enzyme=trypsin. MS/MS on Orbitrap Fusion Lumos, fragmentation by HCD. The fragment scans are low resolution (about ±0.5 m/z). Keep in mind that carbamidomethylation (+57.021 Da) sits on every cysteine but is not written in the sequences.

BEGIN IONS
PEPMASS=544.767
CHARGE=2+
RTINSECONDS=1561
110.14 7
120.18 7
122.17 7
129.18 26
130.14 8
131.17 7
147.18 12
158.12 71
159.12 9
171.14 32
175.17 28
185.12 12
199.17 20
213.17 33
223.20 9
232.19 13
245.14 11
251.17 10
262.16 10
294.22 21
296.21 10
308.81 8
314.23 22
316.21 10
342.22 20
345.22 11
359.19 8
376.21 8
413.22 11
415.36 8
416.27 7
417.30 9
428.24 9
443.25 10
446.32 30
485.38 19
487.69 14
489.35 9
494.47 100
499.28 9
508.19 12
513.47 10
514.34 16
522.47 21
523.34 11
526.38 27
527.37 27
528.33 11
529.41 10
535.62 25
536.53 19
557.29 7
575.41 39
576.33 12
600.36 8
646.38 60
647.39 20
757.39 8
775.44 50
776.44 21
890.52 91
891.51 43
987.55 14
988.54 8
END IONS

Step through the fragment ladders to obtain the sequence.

The precursor has m/z 544.767 and charge 2+, which gives a neutral mass of 1087.519 Da.

Reading the y ions from the C-terminus, with water plus a proton (19.018) as the start:
y1 175.17: +156.15 = R
y2 232.19: +57.02 = G
y3 345.22: +113.03 = L/I
y4 446.32: +101.10 = T
y5 575.41: +129.09 = E
y6 646.38: +70.97 = A
y7 775.44: +129.06 = E
y8 890.52: +115.08 = D
y9 987.55: +97.03 = P
The last y ion falls 100.98 short of MH+, which corresponds to T

Series: b; read from: N-terminus; start: a proton (1.007):
b2 199.17: +198.16 = possibly P + T, or V + V
b3 314.23: +115.06 = D
b4 443.25: +129.02 = E
b5 514.34: +71.09 = A

Sequence matched: TPDEAETIGR (theoretical mass 1087.515 Da). The mass differences alone cannot distinguish L from I.

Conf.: 99%
Fragment assignments: 158.12 = y1-NH3; 171.14 = a2; 175.17 = y1; 199.17 = b2; 232.19 = y2; 296.21 = b3-H2O; 314.23 = b3; 345.22 = y3; 443.25 = b4; 446.32 = y4; 494.47 = y9^2; 514.34 = b5; 557.29 = y5-H2O; 575.41 = y5; 576.33 = y5 iso1; 646.38 = y6; 647.39 = y6 iso1; 757.39 = y7-H2O; 775.44 = y7; 776.44 = y7 iso1; 890.52 = y8; 891.51 = y8 iso1; 987.55 = y9; 988.54 = y9 iso1